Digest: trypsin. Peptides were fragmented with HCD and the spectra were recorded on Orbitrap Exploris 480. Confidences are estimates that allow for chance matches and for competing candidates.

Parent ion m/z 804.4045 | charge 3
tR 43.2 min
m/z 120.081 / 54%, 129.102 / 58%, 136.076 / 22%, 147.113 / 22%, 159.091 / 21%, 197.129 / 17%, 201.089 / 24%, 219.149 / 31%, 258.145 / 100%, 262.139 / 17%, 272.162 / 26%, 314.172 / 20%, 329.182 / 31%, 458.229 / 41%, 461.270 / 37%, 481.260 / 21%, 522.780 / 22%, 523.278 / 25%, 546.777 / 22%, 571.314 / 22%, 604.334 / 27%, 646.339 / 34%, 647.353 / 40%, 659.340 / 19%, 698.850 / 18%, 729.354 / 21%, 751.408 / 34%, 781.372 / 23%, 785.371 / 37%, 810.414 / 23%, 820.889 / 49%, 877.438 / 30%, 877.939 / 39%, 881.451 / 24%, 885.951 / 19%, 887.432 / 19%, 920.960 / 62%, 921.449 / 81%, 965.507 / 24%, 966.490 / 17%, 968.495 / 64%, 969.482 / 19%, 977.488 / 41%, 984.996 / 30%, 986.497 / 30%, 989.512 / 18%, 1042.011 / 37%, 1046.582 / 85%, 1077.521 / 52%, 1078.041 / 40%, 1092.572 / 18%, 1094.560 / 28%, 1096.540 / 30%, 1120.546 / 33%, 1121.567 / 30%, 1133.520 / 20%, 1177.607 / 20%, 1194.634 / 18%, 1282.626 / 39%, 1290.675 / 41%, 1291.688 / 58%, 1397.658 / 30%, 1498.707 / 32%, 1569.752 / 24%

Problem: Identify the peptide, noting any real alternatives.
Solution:
* SGLAELSLAATDWQSAYWAKDK - 0.99

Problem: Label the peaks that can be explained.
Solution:
* 147.11 = y1+ +K
* 262.14 = y2+ +D
* 461.27 = y4+ +AK
* 647.35 = y5+ +W
* 810.41 = y6+ +Y
* 881.45 = y7+ +A
* 968.50 = y8+ +S
* 1096.54 = y9+ +Q
* 1282.63 = y10+ +W
* 1397.66 = y11+ +D
* 1498.71 = y12+ +T
* 1569.75 = y13+ +A
* 785.37 = y13++
* 820.89 = y14++ +A
* 877.44 = y15++ +L
* 920.96 = y16++ +S
* 977.49 = y17++ +L
* 1042.01 = y18++ +E
* 1077.52 = y19++ +A
* 258.15 = b3+ +SGL
* 329.18 = b4+ +A
* 458.23 = b5+ +E
* 571.31 = b6+ +L
* 129.10 = y1-H2O+
* 201.09 = int(AE)
* 272.16 = int(SLA)
* 314.17 = int(LAE)
* 136.08 = imm. Y
* 159.09 = imm. W
* 877.94 = y15++ M+1

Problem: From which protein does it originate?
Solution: Enoyl-CoA hydratase/isomerase (Celly_1210, F0RG72, Cellulophaga lytica), residues 159 to 180.

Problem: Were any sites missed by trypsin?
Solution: The count is 1, after K20.